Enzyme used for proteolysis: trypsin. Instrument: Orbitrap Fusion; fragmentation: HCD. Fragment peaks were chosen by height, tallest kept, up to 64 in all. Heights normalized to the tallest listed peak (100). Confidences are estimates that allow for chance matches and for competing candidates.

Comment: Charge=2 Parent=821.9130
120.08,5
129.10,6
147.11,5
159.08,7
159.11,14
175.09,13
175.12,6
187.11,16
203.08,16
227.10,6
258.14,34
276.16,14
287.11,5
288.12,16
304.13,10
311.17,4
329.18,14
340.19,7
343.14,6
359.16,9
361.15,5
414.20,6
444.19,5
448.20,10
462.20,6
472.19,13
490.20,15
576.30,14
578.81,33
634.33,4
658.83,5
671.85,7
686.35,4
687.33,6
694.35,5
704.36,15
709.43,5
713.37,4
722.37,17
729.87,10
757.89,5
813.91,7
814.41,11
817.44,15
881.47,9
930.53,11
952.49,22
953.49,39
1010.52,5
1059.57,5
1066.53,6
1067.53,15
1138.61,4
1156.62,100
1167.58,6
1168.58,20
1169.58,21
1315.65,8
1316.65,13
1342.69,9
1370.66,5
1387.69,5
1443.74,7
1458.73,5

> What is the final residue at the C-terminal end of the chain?
Arginine [R].

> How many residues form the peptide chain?
15 amino acid residues.

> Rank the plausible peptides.
SVAAFTNPSTNSYKR, very high, 99%

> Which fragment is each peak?
258.14 b3, 952.49 y8, 187.11 b2, 159.11 a2, 329.18 b4, 1066.53 y9, 175.12 y1, 1167.58 y10, 120.08 immonium F, 311.17 b4-H2O